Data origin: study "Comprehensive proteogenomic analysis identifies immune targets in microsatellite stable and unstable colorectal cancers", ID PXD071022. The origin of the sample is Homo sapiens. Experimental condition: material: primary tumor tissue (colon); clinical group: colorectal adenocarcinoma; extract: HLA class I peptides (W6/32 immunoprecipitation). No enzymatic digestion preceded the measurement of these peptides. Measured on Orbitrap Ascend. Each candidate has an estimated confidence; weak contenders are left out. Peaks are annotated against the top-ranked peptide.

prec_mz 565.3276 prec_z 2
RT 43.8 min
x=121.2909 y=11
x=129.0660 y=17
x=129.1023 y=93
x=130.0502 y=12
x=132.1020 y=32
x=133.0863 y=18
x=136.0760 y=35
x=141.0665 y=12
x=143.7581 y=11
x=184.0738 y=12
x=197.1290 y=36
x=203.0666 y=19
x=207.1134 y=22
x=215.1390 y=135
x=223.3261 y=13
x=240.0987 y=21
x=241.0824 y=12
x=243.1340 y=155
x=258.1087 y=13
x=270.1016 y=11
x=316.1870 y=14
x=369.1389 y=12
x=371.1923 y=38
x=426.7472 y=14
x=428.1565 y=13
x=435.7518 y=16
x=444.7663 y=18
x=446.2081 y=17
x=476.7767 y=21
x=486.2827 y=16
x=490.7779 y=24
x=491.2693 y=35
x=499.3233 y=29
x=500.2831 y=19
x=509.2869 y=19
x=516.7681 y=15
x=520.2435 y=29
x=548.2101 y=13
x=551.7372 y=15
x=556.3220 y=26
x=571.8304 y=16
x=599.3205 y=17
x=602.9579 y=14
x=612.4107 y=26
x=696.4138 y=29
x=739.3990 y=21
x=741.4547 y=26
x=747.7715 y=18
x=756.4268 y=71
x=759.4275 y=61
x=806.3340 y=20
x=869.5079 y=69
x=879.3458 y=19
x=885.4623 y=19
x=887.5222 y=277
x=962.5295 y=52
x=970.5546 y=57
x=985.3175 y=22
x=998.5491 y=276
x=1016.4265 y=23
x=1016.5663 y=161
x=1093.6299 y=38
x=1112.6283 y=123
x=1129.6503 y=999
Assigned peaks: 132.1020 = y1 +L | 759.4275 = y6 | 887.5222 = y7 +K | 1016.5663 = y8 +E | 243.1340 = b2 +LE | 499.3233 = b4 +KK | 612.4107 = b5 +I | 741.4547 = b6 +E | 869.5079 = b7 +Q | 998.5491 = b8 +E | 371.1923 = y3-H2O | 435.7518 = y7-NH3^2 | 426.7472 = b7-NH3^2 | 490.7779 = b8-H2O^2 | 491.2693 = b8-NH3^2 | 215.1390 = a2 | 970.5546 = a8 | 556.3220 = parent-H2O^2 | 1129.6503 = parent
Call: LEKKIEQEL (near certain)
Modifications: none
Formula: C50H88N12O17
Precursor mass error: +1.4 ppm
Bonds covered: 8 of 8
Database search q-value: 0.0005
From protein: Charged multivesicular body protein 4b (CHMP4B, Q9H444)
Position in protein: 43-51
Species: Homo sapiens
Measured neutral mass: 1128.641 Da